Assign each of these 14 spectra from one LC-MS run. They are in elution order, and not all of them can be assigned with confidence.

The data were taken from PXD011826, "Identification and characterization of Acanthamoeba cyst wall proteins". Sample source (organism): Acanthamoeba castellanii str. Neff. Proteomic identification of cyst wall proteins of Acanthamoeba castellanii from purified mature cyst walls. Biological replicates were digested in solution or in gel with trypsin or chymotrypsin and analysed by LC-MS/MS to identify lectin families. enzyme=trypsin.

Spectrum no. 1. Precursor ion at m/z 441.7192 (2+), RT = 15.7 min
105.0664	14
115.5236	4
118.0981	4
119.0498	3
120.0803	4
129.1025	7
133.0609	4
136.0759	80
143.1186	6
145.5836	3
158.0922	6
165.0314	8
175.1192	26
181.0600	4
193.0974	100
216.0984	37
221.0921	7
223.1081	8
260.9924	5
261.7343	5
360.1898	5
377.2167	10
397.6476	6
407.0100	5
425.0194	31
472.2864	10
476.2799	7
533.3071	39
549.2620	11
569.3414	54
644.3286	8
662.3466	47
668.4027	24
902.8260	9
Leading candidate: GYEGVTTR 0.99
Modified residues: none
Formula: C37H59N11O14
Precursor mass error: -0.5 ppm
Intensity explained: 56%
Order not fixed by the main ion series: G1-Y2
Peak labels:
y1	175.1192
y3	377.2167
y4	476.2799
y5	533.3071
y6	662.3466
b2	221.0921
y1-NH3	158.0922
y3-NH3	360.1898
y6-H2O	644.3286
a2	193.0974
imm. Y	136.0759

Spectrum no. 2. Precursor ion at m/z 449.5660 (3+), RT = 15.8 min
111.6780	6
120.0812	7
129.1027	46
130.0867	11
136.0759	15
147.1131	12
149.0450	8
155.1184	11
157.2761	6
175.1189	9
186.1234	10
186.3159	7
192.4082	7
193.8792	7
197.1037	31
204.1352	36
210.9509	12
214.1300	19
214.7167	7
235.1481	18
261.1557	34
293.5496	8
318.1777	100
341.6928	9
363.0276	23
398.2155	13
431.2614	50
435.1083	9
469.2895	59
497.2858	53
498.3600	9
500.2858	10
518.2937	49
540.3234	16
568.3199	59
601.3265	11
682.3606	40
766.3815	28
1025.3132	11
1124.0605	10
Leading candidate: GRPSVANM[Oxidation]SLGGGK 0.99
Modified residues: oxidation on M8
Formula: C54H95N19O19S
Precursor mass error: -0.8 ppm
Intensity explained: 74%
Order not fixed by the main ion series: G1-R2, P3-S4
Peak labels:
y1	147.1131
y2	204.1352
y3	261.1557
y4	318.1777
y5	431.2614
y6	518.2937
b2	214.1300
b4	398.2155
b5	497.2858
b6	568.3199
b7	682.3606
y1-H2O	129.1027
y1-NH3	130.0867
y2-H2O	186.1234
y6-H2O	500.2858
y7-CH4SO	601.3265
b2-NH3	197.1037
a5	469.2895
a6	540.3234

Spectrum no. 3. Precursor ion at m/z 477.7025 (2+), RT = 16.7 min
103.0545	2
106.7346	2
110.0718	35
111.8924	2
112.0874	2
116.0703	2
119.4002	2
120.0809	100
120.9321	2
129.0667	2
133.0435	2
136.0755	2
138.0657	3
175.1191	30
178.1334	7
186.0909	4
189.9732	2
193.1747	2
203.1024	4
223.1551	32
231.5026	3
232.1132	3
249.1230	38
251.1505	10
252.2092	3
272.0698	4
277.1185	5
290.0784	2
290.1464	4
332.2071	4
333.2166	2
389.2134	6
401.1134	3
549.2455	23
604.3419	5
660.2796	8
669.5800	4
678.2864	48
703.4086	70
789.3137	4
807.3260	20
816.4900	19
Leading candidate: FEEC[Carbamidomethyl]VDR 0.98
Modified residues: carbamidomethylation on C4
Formula: C39H59N11O15S
Precursor mass error: -0.9 ppm
Intensity explained: 56%
Order not fixed by the main ion series: none
Peak labels:
y1	175.1191
y2	290.1464
y3	389.2134
y4	549.2455
y5	678.2864
y6	807.3260
b2	277.1185
y5-H2O	660.2796
y6-H2O	789.3137
a2	249.1230
int. EC[Carbamidomethyl]-H2O	272.0698
int. EC[Carbamidomethyl]	290.0784
imm. R-NH3	112.0874
imm. F	120.0809
imm. C(cam)	133.0435

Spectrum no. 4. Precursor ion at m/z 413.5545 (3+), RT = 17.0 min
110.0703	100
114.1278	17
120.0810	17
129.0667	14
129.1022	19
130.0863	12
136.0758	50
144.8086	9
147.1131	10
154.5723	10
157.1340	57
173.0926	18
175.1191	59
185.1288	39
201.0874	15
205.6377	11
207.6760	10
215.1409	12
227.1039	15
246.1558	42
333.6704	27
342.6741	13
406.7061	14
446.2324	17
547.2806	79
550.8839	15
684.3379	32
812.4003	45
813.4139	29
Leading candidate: LAEIGAHTAEAR 0.99
Modified residues: none
Formula: C52H87N17O18
Precursor mass error: +0.1 ppm
Intensity explained: 71%
Order not fixed by the main ion series: L1-A2, E3-I4, G5-A6, A9-E10
Peak labels:
y1	175.1191
y2	246.1558
y4	446.2324
y5	547.2806
y6	684.3379
y6++	342.6741
y8	812.4003
y8++	406.7061
b2	185.1288
y6-H2O++	333.6704
a2	157.1340
int. GA	129.0667
int. TA	173.0926
int. AE	201.0874
imm. H	110.0703

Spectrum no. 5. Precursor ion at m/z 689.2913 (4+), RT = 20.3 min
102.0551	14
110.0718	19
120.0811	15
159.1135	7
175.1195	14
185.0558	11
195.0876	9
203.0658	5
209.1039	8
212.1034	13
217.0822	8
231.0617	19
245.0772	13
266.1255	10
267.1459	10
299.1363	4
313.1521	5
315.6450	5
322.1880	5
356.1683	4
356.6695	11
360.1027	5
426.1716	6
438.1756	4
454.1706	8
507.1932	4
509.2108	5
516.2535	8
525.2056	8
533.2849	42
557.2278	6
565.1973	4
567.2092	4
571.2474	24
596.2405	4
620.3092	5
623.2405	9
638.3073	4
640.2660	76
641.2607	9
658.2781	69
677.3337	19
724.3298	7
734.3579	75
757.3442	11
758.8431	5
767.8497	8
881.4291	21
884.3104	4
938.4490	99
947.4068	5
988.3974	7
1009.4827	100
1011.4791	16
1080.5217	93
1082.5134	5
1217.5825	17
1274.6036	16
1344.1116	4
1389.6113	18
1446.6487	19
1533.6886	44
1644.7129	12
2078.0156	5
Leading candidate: no reliable match

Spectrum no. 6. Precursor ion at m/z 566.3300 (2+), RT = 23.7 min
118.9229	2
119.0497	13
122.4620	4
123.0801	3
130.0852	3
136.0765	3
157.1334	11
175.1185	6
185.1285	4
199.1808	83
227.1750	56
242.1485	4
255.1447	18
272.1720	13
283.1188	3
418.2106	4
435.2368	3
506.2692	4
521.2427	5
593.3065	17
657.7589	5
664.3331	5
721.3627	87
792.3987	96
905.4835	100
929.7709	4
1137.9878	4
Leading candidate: IIIAGASAYPR 0.99
Modified residues: none
Formula: C52H86N14O14
Precursor mass error: +0.6 ppm
Intensity explained: 92%
Order not fixed by the main ion series: none
Peak labels:
y1	175.1185
y2	272.1720
y3	435.2368
y4	506.2692
y5	593.3065
y6	664.3331
y7	721.3627
y8	792.3987
y9	905.4835
b2	227.1750
y2-NH3	255.1447
y3-NH3	418.2106
a2	199.1808
int. IA-CO	157.1334
int. IA	185.1285
int. IAG	242.1485
imm. Y	136.0765

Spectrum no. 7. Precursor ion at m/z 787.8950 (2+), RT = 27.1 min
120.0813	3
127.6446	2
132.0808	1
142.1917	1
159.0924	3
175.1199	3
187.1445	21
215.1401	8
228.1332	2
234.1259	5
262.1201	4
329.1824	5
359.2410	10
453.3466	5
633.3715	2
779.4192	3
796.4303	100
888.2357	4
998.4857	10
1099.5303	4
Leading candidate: TLNFTSDPAGPDALR 0.98
Modified residues: none
Formula: C68H107N19O24
Precursor mass error: +1.1 ppm
Intensity explained: 91%
Order not fixed by the main ion series: T1-L2, S6-D7, P8-D12, A13-L14
Peak labels:
y1	175.1199
y3	359.2410
y8	796.4303
y10	998.4857
y11	1099.5303
b2	215.1401
b3	329.1824
y8-NH3	779.4192
a2	187.1445
int. LN	228.1332
int. NF-CO	234.1259
int. NF	262.1201
imm. F	120.0813

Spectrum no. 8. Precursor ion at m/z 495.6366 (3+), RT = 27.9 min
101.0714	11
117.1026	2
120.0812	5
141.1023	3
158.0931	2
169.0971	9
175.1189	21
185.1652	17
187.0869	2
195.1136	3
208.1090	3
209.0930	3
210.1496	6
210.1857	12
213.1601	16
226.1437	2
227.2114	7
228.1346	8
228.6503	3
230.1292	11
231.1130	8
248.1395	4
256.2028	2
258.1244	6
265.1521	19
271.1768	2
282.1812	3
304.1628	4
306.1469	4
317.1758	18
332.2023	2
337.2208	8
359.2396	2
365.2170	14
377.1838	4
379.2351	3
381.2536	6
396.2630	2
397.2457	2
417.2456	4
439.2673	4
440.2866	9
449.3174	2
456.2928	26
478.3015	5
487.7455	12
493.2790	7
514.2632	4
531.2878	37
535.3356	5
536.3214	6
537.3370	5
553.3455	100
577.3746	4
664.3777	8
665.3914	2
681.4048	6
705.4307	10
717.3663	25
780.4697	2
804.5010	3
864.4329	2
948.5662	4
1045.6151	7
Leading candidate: IVVQPPAVQPPALR 0.99
Modified residues: none
Formula: C69H117N19O17
Precursor mass error: +0.3 ppm
Intensity explained: 56%
Order not fixed by the main ion series: I1-V2, V3-Q4, P6-A7, A12-L13
Peak labels:
y1	175.1189
y3	359.2396
y4	456.2928
y4++	228.6503
y5	553.3455
y6	681.4048
y7	780.4697
y9	948.5662
y10	1045.6151
b2	213.1601
b4	440.2866
b5	537.3370
b7	705.4307
b8	804.5010
y1-NH3	158.0931
y2-NH3	271.1768
y4-NH3	439.2673
y5-NH3	536.3214
y6-NH3	664.3777
a2	185.1652
int. PA-CO	141.1023
int. PA	169.0971
int. PP	195.1136
int. VQ	228.1346
int. PAL	282.1812
int. PPAV	365.2170
int. PPAL	379.2351
int. PPAVQ	493.2790
imm. Q	101.0714

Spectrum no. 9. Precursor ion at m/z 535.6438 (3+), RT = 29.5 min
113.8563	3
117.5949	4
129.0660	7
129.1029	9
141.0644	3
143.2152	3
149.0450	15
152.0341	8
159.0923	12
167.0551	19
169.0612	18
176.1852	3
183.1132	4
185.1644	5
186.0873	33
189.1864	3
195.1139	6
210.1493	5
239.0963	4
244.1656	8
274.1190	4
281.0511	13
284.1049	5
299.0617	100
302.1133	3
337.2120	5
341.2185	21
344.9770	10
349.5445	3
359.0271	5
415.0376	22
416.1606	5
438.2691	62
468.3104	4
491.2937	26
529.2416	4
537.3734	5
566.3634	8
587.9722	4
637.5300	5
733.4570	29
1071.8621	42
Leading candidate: GQVIDWNLIKPPPK 0.90
Modified residues: none
Formula: C76H121N19O19
Precursor mass error: +0.6 ppm
Intensity explained: 32%
Order not fixed by the main ion series: G1-Q2, V3-I9, P13-K14
Peak labels:
y2	244.1656
y3	341.2185
y4	438.2691
y5	566.3634
b2	186.0873
y1-H2O	129.1029
b2-NH3	169.0612
int. IDWN	529.2416
imm. W	159.0923

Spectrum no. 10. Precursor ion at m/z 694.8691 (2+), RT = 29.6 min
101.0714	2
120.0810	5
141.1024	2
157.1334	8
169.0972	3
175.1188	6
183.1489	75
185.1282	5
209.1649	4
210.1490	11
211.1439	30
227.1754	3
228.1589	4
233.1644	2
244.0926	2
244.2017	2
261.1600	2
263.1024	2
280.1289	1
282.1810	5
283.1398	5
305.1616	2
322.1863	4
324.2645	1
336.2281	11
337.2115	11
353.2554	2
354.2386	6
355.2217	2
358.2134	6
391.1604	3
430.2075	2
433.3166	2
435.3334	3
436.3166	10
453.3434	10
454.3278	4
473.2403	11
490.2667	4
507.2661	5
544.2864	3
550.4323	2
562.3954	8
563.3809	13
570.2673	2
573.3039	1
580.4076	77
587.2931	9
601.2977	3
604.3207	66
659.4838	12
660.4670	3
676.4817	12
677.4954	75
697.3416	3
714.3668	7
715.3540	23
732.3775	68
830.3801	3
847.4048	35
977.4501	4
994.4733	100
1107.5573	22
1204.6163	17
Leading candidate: LAPIFDQPGQFR 0.99
Modified residues: none
Formula: C65H97N17O17
Precursor mass error: -0.9 ppm
Intensity explained: 64%
Order not fixed by the main ion series: L1-A2, G9-Q10
Peak labels:
y1	175.1188
y2	322.1863
y4	507.2661
y5	604.3207
y6	732.3775
y7	847.4048
y8	994.4733
y9	1107.5573
y10	1204.6163
b2	185.1282
b3	282.1810
y2-NH3	305.1616
y5-NH3	587.2931
y6-NH3	715.3540
y7-NH3	830.3801
y8-NH3	977.4501
a2	157.1334
int. AP-CO	141.1024
int. AP	169.0972
int. PI-CO	183.1489
int. PI	211.1439
int. IF-CO	233.1644
int. DQ	244.0926
int. IF	261.1600
int. FD	263.1024
int. QPG	283.1398
int. PIF	358.2134
int. FDQ	391.1604
int. PGQF	430.2075
int. PIFD	473.2403
int. PIFDQ	601.2977
imm. Q	101.0714
imm. F	120.0810

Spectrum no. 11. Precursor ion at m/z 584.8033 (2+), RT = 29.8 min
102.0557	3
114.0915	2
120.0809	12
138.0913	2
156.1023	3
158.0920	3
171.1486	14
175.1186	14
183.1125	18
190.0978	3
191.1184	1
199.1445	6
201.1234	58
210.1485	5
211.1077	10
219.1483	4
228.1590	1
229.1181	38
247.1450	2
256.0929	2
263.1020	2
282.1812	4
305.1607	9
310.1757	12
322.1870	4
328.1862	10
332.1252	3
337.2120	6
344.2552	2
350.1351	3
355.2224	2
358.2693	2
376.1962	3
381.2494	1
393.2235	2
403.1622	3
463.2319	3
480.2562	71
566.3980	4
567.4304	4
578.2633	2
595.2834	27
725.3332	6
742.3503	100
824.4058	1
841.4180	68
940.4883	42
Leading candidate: EVVVFDSAFR 0.99
Modified residues: none
Formula: C54H81N13O16
Precursor mass error: -0.3 ppm
Intensity explained: 88%
Order not fixed by the main ion series: E1-V2
Peak labels:
y1	175.1186
y2	322.1870
y3	393.2235
y4	480.2562
y5	595.2834
y6	742.3503
y7	841.4180
y8	940.4883
b2	229.1181
b3	328.1862
y1-NH3	158.0920
y2-NH3	305.1607
y3-NH3	376.1962
y4-NH3	463.2319
b2-H2O	211.1077
b3-H2O	310.1757
a1	102.0557
a2	201.1234
int. VV-CO	171.1486
int. VV	199.1445
int. VF-CO	219.1483
int. VF	247.1450
int. FD	263.1020
int. FDS-H2O	332.1252
int. FDS	350.1351
imm. F	120.0809

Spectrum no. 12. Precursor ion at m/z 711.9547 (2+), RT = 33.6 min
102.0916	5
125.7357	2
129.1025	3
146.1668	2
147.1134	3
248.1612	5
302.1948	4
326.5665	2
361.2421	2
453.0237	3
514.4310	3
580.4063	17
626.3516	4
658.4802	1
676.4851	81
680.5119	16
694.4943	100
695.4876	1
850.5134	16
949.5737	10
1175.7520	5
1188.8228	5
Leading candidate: RIIQPLEVLLTK 0.90
Modified residues: none
Formula: C66H119N17O17
Precursor mass error: -1.5 ppm
Intensity explained: 15%
Order not fixed by the main ion series: R1-E7
Peak labels:
y1	147.1134
y2	248.1612
y3	361.2421
b7	850.5134
b8	949.5737
b10	1175.7520
y1-H2O	129.1025

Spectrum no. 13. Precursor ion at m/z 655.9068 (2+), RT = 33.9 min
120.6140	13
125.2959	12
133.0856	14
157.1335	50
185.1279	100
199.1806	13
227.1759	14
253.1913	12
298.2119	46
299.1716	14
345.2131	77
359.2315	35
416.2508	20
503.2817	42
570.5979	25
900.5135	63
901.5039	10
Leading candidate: LALLANLVSAPTK 0.99
Modified residues: none
Formula: C60H107N15O17
Precursor mass error: +1.6 ppm
Intensity explained: 78%
Order not fixed by the main ion series: L1-A2, A5-V8, P11-K13
Peak labels:
y3	345.2131
y4	416.2508
y5	503.2817
y9	900.5135
b2	185.1279
b3	298.2119
a2	157.1335
int. LL-CO	199.1806
int. LL	227.1759
int. LAN	299.1716

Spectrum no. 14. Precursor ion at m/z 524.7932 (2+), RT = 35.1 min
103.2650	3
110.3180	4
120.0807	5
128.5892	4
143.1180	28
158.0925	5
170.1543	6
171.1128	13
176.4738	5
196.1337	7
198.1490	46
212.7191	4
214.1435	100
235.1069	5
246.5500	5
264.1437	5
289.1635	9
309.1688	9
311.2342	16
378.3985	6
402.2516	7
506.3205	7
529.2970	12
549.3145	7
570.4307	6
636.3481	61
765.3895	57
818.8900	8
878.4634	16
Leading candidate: GLLESFLGGR 0.99
Modified residues: none
Formula: C47H77N13O14
Precursor mass error: +0.5 ppm
Intensity explained: 46%
Order not fixed by the main ion series: G1-L2, G8-R10
Peak labels:
y3	289.1635
y4	402.2516
y5	549.3145
y6	636.3481
y7	765.3895
y8	878.4634
b2	171.1128
y1-NH3	158.0925
a2	143.1180
int. SF	235.1069
imm. F	120.0807